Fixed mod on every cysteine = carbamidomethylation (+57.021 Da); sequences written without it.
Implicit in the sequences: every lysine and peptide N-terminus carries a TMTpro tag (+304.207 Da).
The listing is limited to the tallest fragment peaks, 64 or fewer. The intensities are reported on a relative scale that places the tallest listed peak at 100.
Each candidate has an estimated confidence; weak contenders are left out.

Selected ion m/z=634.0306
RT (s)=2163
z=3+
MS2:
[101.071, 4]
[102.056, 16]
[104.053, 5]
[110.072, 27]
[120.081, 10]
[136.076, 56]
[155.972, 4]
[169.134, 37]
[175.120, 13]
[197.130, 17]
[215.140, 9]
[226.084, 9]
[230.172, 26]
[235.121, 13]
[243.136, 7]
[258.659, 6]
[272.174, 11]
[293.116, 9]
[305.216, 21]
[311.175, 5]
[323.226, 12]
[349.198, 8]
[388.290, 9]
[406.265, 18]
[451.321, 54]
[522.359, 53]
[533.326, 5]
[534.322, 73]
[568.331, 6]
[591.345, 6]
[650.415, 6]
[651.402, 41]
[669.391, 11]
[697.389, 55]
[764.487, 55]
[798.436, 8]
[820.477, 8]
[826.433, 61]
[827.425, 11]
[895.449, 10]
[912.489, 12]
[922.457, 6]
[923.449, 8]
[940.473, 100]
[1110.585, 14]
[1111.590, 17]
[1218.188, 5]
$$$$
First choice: TQYENPVLEAK, probability 0.99
Mods: only the fixed ones
Precursor mass error: +5.3 ppm
Matched intensity: 74%
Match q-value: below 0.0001
Fragment annotation: 101.071 immonium Q, 102.056 immonium E, 136.076 immonium Y, 169.134 int. PV-CO, 197.130 int. PV, 215.140 int. LE-CO, 243.136 int. LE, 293.116 int. YE, 305.216 cleaved tag, 311.175 int. NPV, 406.265 b1+, 451.321 y1+, 522.359 y2+, 534.322 b2+, 651.402 y3+, 669.391 a3+, 697.389 b3+, 764.487 y4+, 798.436 a4+, 826.433 b4+, 922.457 b5-H2O+, 923.449 b5-NH3+, 940.473 b5+

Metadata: Sample organism: Mus musculus. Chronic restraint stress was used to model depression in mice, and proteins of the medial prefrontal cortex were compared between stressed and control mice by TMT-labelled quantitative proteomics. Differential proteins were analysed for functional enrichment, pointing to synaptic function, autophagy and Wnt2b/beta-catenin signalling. Experimental condition: material: medial prefrontal cortex. Proteins were cut into peptides with trypsin. Note that the instrument was Orbitrap Fusion Lumos.